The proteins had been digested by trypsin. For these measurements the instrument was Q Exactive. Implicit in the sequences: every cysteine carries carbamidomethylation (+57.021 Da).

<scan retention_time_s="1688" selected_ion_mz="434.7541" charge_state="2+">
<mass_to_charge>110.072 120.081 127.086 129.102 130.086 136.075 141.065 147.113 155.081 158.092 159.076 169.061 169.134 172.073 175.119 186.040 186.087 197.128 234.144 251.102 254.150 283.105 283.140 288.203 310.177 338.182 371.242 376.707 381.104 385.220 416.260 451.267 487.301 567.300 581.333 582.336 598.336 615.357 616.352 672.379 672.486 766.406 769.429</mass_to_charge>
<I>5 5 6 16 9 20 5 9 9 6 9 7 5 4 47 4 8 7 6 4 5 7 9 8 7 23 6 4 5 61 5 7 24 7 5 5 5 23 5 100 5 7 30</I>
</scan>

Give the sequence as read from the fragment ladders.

The 2+ precursor at m/z 434.7541 corresponds to a neutral mass of 867.494 Da.

The y-ion series, read from the C-terminus, with a start of 19.018 (water plus a proton):
y1 175.119: +156.101 = R
y2 288.203: +113.084 = L/I
y3 416.260: +128.057 = Q
y4 487.301: +71.041 = A
y5 615.357: +128.056 = Q
y6 672.379: +57.022 = G
y7 769.429: +97.050 = P
MH+ - last y ion: 99.07 = V

b ladder from the N-terminus, baseline proton = 1.007:
b2 197.128: +196.121 = a gap that could be P + V
b3 254.150: +57.022 = G

The assignment is VPGQAQIR, and calculation gives its mass as 867.493 Da. The steps do not tell L from I, so the letters chosen there are not shown by the ladders.

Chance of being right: 99%
Peak identities: PG-CO internal = 127.086, PG internal = 155.081, y1-NH3 = 158.092, a2 = 169.134, y1 = 175.119, GQ internal = 186.087, b2 = 197.128, b3 = 254.150, PGQ internal = 283.140, y2 = 288.203, y7-NH3++ = 376.707, y7++ = 385.220, y3 = 416.260, y4 = 487.301, y5-NH3 = 598.336, y5 = 615.357, y6 = 672.379, y7 = 769.429